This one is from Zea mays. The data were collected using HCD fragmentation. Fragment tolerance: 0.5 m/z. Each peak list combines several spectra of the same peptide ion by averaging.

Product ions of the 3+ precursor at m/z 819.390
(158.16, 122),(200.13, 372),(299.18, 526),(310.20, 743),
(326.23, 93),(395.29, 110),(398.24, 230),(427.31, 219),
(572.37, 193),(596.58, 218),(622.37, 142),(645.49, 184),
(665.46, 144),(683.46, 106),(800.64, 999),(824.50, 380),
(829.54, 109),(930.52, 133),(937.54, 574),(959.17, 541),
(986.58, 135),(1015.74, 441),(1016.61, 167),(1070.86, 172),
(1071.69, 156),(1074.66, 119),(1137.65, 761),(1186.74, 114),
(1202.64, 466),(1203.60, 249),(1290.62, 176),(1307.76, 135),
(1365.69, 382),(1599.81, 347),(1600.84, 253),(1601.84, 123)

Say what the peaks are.
310.20 y2 +YK; 572.37 y4 +FD; 930.52 y7 +MLN; 1202.64 y10 +SQG; 1365.69 y11 +Y; 683.46 y11++; 1599.81 y13 +PH; 800.64 y13++; 959.17 y16++ +TSE; 1015.74 y17++ +L; 299.18 b3 +INA; 427.31 b4 +Q; 937.54 b9-NH3; 200.13 a2; 829.54 b15++ or a8; 1203.60 y10 iso1; 1600.84 y13 iso1

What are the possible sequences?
{"INAQLTSEPHYSQGMLNFDYK": "99%"}